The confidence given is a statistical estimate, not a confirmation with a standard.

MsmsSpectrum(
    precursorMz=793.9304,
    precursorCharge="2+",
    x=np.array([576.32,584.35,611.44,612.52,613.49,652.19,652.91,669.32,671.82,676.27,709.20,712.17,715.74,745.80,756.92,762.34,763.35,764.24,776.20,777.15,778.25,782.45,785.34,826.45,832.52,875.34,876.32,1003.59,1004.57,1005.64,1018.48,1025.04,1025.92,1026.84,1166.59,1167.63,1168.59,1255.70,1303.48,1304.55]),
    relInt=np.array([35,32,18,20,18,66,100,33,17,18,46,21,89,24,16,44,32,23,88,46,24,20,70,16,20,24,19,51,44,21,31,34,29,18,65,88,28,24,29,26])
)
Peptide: GLIHYQLSVSSSPAK 0.99
Elemental formula: C71H115N19O22; Theoretical neutral mass: 1585.8464 Da; Precursor mass error: -0.1 ppm; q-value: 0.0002; Protein: Germin-like protein (KP509_15G000200, A0A8T2T4Q7); Position in protein: 162-176
Assigned peaks: 576.32 y6+; 584.35 b5+; 652.19 y12++; 709.20 y13++; 712.17 b6+; 762.34 y8+; 785.34 precursor-H2O++; 875.34 y9+; 1003.59 y10+; 1166.59 y11+; 1167.63 b11-H2O+; 1255.70 b12-NH3+; 1303.48 y12+; 1304.55 y12+ iso1

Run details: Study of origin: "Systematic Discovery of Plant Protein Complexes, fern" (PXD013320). Sample species: Ceratopteris richardii. Experimental condition: run type: fraction series; material: frond extract; extract: native extract, size exclusion chromatography. The protein sample was treated with trypsin for digestion. Recorded on Orbitrap Fusion. Fragments were measured at unit resolution, so match them within 0.5 m/z.